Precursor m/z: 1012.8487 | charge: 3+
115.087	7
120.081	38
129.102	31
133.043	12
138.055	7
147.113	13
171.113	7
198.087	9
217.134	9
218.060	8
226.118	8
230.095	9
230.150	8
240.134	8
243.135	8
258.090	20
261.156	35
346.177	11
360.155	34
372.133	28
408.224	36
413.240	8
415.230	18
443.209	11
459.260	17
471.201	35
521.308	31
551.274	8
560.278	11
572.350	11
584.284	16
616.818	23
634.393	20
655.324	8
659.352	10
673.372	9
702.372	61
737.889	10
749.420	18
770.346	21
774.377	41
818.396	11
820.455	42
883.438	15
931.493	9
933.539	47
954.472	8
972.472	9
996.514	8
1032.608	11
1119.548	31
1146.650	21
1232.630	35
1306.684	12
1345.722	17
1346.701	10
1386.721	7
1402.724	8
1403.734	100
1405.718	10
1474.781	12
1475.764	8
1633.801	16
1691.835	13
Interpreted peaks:
120.081	imm F
129.102	y_1-H2O
133.043	imm C(cam)
147.113	y_1
171.113	int. IG
218.060	int. GC(+57.02)
226.118	int. QP
230.095	int. PC(+57.02)-CO
230.150	b_2
258.090	int. PC(+57.02)
261.156	y_2
346.177	int. PTF
360.155	int. PFD
372.133	int. PC(+57.02)N
408.224	y_3
413.240	int. IADI
415.230	b_4
459.260	int. PTFL
471.201	int. PC(+57.02)NV
521.308	y_4
551.274	b_10-H2O(2+)
560.278	b_10(2+)
584.284	int. PC(+57.02)NVI
616.818	b_11(2+)
634.393	y_5
655.324	int. PC(+57.02)NVIA
659.352	b_6
702.372	y_12(2+)
737.889	y_13(2+)
749.420	y_6
774.377	b_7
820.455	y_7
933.539	y_8
954.472	b_9-H2O
972.472	b_9
1032.608	y_9
1119.548	b_10
1146.650	y_10
1232.630	b_11
1306.684	y_11
1345.722	b_12
1402.724	b_13
1403.734	y_12
1474.781	y_13
1633.801	b_15
1691.835	y_15
Top candidate: TKGQPFDPTFLIGC(+57.02)APC(+57.02)NVIADILFNK
Assignment confidence: 0.99
Mods: carbamidomethylation on C14 and carbamidomethylation on C17
Elemental formula: C138H214N34O39S2
Calculated monoisotopic mass: 3035.5249 Da
Mass error: -0.2 ppm
Explained intensity: 85%
Bond coverage: 22 of 26
From protein: Cytochrome P450 2E1 (Cyp2e1, Q05421)
Location: 161-187
Organism: Mus musculus
Measured neutral mass: 3035.524 Da

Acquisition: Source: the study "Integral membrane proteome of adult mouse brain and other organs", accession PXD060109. The sample originates from Mus musculus. The protease used was trypsin.